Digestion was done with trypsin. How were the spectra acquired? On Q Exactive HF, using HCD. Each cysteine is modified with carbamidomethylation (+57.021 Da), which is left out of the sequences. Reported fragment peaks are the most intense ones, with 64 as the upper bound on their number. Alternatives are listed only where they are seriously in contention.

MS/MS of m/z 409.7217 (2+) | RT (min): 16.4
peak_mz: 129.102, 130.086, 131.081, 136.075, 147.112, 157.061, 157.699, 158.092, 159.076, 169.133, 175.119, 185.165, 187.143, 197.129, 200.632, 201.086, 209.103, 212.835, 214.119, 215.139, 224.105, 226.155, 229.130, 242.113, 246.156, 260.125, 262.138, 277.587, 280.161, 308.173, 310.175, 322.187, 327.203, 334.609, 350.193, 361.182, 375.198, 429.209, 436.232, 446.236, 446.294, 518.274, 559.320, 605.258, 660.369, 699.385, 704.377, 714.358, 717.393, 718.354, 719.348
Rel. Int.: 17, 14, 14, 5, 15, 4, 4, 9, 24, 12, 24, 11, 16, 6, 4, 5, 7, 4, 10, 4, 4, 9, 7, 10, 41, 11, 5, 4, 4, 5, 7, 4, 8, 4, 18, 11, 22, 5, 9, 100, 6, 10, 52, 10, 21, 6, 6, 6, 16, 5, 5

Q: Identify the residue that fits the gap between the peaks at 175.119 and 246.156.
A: Observed difference: 71.037. Matching residue: alanine (A). Residue mass: 71.037.

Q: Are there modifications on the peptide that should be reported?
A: No, nothing to report.

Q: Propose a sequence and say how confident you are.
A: {"TGTLAEAR": "very strong, 99%"}

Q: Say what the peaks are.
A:
446.236,y4
559.320,y5
246.156,y2
159.076,b2
175.119,y1
375.198,y3
660.369,y6
350.193,y7-H2O^2+
717.393,y7
187.143,internal TL-CO
131.081,a2
260.125,b3
242.113,b3-H2O
158.092,y1-NH3
229.130,y2-NH3
699.385,y7-H2O
197.129,internal TL-H2O
429.209,y4-NH3
201.086,internal AE
215.139,internal TL
280.161,y5^2+